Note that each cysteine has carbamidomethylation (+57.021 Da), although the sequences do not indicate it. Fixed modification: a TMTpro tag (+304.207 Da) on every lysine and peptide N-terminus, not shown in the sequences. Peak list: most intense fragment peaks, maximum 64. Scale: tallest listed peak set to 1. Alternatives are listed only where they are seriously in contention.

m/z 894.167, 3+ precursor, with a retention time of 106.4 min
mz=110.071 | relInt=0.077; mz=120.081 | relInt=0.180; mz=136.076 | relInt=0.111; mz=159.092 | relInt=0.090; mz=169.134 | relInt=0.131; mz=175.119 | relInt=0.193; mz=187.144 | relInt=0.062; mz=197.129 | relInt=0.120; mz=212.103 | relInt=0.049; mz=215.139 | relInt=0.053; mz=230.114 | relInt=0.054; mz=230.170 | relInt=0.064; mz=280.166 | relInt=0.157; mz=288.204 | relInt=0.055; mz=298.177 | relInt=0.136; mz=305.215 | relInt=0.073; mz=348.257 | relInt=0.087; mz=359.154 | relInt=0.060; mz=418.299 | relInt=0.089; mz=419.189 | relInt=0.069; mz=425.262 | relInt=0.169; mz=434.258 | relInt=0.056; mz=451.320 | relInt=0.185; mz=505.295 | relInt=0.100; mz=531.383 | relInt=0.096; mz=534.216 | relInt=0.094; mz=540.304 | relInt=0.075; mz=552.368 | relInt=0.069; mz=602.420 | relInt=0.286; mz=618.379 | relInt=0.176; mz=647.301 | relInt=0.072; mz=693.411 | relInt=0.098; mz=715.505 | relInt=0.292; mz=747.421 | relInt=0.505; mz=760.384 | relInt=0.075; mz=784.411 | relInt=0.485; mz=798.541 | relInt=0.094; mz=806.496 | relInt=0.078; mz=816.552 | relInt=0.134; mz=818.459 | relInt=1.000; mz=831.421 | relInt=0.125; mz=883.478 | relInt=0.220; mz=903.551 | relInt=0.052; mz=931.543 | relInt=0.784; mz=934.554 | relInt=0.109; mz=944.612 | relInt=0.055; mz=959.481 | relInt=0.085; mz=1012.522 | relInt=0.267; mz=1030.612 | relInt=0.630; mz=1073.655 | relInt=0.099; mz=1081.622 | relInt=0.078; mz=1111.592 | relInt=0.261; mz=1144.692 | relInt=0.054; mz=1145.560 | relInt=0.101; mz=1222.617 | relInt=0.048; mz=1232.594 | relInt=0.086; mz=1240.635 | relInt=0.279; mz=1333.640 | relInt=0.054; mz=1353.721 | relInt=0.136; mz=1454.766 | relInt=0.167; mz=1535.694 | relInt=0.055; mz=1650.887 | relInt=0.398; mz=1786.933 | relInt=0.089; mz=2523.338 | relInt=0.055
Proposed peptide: EALEALVPVTIEVEVPFDLHR
Confidence: 99%
Chemical formula: C117[13C]7H199N27[15N]2O36 | Monoisotopic mass: 2679.4808 Da | Bonds covered: 16 of 20 | Taxon: Rattus norvegicus | Residues the ladder does not order: P8-V9, P16-D18, L19-H20
Ion assignments: b(5) (818.459), b(6) (931.543), b(7) (1030.612), b(4) (747.421), y(6) (784.411), y(14) (1650.887), y(10) (1240.635), y(8) (1012.522), y(9) (1111.592), y(7) (883.478), y(1) (175.119), immonium F (120.081), b(3) (618.379), y(3) (425.262), y(12) (1454.766), int(PVT-H2O) (280.166), int(PVT) (298.177), y(11) (1353.721), int(VP-CO) (169.134), int(VP) (197.129), b(2) (505.295), immonium H (110.071), int(PVTIE) (540.304), cleaved tag (305.215), int(TI-CO) (187.144), b(1) (434.258), int(TI) (215.139), a(6) (903.551), y(10)-H2O (1222.617)

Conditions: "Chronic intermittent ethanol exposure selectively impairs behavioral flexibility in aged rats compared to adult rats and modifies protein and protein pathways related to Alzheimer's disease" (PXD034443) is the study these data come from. This sample is of Rattus norvegicus origin. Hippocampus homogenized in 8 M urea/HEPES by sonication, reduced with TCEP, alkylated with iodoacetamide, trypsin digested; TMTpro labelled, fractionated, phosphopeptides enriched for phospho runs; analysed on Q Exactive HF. Proteins were cut into peptides with trypsin. Instrument: Q Exactive HF.